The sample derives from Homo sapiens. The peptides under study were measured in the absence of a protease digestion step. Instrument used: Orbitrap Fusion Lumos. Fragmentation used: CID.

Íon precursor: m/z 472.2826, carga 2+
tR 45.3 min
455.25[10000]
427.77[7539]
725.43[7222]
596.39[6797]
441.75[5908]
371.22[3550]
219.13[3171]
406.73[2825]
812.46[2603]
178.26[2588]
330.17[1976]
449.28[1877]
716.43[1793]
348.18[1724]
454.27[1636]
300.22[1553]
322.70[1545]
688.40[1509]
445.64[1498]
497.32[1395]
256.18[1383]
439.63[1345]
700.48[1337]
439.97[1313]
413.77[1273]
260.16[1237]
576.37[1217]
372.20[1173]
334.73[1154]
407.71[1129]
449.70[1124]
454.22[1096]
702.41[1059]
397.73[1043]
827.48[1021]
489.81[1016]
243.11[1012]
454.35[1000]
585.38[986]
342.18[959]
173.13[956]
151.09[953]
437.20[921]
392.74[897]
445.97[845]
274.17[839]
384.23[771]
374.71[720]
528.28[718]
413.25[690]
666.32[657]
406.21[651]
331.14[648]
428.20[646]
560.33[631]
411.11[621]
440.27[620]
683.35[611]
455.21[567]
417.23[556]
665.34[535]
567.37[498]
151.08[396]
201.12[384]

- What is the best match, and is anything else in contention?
  - VQRLVESI (near certain)

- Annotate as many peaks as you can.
  y2-18 (201.12) | y2 (219.13) | y3-18 (330.17) | y3 (348.18) | b3 (384.23) | b7-18^2+ (397.73) | b7^2+ (406.73) | b4 (497.32) | y5 (560.33) | b5 (596.39) | y6 (716.43) | b6 (725.43) | b7 (812.46)

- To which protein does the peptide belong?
  E3 ubiquitin-protein ligase RNF213 (RNF213, Q63HN8), residues 2598 to 2605.